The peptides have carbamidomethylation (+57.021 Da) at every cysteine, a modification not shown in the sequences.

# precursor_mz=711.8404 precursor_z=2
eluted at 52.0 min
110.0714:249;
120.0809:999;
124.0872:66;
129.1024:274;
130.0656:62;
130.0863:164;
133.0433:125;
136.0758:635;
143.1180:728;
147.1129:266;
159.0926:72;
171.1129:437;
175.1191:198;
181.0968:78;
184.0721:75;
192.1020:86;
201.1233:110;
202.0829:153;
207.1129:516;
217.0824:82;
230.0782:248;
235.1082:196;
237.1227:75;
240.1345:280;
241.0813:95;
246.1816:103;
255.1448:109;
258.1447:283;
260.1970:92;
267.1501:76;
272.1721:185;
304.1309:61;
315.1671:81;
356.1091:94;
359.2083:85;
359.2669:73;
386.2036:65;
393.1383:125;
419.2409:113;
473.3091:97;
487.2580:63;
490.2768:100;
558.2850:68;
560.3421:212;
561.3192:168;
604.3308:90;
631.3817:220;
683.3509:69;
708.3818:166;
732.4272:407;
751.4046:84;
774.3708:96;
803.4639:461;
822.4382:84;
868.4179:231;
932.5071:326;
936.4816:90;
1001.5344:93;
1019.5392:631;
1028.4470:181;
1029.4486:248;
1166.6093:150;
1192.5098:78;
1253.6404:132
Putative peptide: EEDLNAFSAADLK
P(correct): 99%
PTMs: none
Precursor mass error: -0.8 ppm
Bond coverage: 6 of 12
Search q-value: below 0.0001
From protein: Leukotriene A(4) hydrolase (LTA4H, G1SP54)
Precursor neutral mass: 1421.666 Da
Order not shown by the fragments: E1-L4, S8-D11
Fragment annotation: 120.0809 = imm(F); 129.1024 = y1-H2O; 130.0863 = y1-NH3; 147.1129 = y1; 241.0813 = b2-H2O; 260.1970 = y2; 356.1091 = b3-H2O; 604.3308 = y6; 751.4046 = y7; 822.4382 = y8; 936.4816 = y9
Further peaks fit a co-eluting peptide: NDYCCFAAFPR (2+, m/z 710.79): 175.1191 = y1; 230.0782 = b2; 272.1721 = y2; 393.1383 = b3; 419.2409 = y3; 490.2768 = y4; 561.3192 = y5; 708.3818 = y6; 868.4179 = y7; 1028.4470 = y8

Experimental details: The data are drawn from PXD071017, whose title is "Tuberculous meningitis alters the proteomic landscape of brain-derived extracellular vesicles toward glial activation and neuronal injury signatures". The material is from Oryctolagus cuniculus. The sample was digested using trypsin. Mass spectrometer: Orbitrap Exploris 240.